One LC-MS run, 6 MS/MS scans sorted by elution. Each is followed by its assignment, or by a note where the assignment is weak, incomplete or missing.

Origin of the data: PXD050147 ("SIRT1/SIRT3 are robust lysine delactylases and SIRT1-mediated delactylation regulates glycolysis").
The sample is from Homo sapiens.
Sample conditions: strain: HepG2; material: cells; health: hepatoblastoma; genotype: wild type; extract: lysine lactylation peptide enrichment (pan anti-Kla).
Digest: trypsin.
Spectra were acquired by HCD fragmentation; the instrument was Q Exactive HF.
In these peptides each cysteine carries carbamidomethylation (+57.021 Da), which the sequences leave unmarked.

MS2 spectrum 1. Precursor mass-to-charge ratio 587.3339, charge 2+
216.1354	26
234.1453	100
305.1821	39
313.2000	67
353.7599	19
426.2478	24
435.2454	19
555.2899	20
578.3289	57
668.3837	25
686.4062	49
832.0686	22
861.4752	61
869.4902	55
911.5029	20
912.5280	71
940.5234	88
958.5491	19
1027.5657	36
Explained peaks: no assignments
Putative peptide: unidentified

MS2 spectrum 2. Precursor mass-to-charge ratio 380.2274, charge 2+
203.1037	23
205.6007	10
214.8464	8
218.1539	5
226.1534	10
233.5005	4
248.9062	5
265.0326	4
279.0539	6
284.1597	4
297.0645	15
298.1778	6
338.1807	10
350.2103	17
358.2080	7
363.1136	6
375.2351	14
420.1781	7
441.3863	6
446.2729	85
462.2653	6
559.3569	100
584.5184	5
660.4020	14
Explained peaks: no assignments
Putative peptide: unassigned

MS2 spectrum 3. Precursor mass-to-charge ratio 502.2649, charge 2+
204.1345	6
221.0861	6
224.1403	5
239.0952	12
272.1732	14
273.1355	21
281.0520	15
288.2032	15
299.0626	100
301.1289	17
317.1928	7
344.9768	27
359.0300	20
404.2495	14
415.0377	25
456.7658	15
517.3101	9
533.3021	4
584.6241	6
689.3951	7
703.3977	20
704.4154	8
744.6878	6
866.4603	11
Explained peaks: no assignments
Putative peptide: unassigned

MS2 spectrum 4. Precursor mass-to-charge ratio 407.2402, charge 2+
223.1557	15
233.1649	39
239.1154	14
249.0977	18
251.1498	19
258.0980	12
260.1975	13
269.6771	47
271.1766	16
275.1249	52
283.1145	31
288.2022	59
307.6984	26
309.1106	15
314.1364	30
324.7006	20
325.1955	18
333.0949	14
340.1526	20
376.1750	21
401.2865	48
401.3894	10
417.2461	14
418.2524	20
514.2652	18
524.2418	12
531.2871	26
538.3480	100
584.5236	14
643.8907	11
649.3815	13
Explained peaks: no assignments
Putative peptide: not identified

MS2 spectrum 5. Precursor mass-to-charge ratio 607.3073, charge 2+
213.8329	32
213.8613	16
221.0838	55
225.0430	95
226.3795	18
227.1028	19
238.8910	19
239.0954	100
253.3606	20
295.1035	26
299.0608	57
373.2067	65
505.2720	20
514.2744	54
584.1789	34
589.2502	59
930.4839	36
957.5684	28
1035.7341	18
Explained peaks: no assignments
Putative peptide: unidentified

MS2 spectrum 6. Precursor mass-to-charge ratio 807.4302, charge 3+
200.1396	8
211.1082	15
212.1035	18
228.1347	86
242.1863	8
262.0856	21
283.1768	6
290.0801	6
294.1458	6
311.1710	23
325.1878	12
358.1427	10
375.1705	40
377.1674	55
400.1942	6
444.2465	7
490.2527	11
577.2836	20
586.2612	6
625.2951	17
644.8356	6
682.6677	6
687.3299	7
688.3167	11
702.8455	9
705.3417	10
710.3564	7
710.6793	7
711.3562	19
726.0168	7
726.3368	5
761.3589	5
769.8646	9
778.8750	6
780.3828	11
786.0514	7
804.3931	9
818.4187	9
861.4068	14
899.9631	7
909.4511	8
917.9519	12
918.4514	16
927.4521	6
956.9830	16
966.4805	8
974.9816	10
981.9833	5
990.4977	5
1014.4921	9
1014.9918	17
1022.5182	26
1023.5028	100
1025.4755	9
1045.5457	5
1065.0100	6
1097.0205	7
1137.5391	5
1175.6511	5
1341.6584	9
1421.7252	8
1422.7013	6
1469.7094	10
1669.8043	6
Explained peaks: no assignments
Putative peptide: no peptide assigned